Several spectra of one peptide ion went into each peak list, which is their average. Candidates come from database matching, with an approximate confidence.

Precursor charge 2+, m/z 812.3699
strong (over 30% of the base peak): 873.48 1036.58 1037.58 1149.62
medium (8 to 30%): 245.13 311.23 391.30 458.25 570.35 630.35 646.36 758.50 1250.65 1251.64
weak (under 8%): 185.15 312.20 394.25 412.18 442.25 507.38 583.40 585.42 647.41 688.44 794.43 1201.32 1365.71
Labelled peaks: 391.30 (y3 +FPK); 758.50 (y6 +FYG); 873.48 (y7 +D); 1036.58 (y8 +Y); 1149.62 (y9 +I); 1250.65 (y10 +T); 1365.71 (y11 +D); 458.25 (b5-NH3); 570.35 (b6-H2O); 1037.58 (y8 isotope); 1251.64 (y10 isotope)
Candidates, best first:
1. GSNDTIYDFYGFPK - very high
Modifications: none | Formula: C76H102N16O24 | Intensity explained: 75% | Cleavages seen: 7 of 13 | Residues whose order the peaks leave open: G1-N3, F9-G11, F12-K14

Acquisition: This sample is of Zea mays origin. Fragmentation method: HCD. Low-resolution MS/MS; allow 0.5 m/z on fragment masses.